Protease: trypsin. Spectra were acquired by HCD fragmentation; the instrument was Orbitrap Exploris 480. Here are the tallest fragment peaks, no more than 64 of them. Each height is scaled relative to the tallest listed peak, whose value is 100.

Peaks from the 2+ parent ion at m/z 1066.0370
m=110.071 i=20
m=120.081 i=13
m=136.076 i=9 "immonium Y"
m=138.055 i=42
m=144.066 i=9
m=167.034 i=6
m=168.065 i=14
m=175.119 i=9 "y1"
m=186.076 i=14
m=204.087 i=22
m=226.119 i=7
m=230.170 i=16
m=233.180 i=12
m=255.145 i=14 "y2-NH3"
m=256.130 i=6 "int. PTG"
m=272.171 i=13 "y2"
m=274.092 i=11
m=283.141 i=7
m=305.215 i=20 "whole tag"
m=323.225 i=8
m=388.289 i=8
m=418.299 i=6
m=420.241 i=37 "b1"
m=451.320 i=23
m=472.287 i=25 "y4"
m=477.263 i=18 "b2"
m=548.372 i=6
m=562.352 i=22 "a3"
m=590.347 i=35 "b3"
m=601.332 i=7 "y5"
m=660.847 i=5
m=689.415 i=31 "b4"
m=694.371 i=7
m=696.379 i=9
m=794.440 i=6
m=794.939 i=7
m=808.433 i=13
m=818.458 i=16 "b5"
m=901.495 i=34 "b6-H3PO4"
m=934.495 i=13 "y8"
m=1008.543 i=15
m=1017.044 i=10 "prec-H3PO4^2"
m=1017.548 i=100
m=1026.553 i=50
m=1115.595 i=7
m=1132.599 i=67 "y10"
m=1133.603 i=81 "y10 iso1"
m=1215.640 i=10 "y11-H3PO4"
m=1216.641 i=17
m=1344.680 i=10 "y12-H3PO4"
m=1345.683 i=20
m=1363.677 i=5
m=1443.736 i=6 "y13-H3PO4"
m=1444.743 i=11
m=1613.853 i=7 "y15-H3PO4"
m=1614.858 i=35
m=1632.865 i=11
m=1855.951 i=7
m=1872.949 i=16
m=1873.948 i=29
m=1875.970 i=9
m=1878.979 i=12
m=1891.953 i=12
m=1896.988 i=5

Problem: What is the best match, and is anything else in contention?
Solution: [+304.2071]-DGLVET[+79.9663]PTGYIESLPR (confidence 0.99)

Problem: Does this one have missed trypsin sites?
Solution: None present.

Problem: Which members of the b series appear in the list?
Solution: b1, b2, b3, b4 and b5.

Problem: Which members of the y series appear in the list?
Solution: y1, y2, y4, y5, y8 and y10.

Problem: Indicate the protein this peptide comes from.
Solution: Nucleosome assembly protein 1-like 1 (NAP1L1, P55209), residues 57 to 72.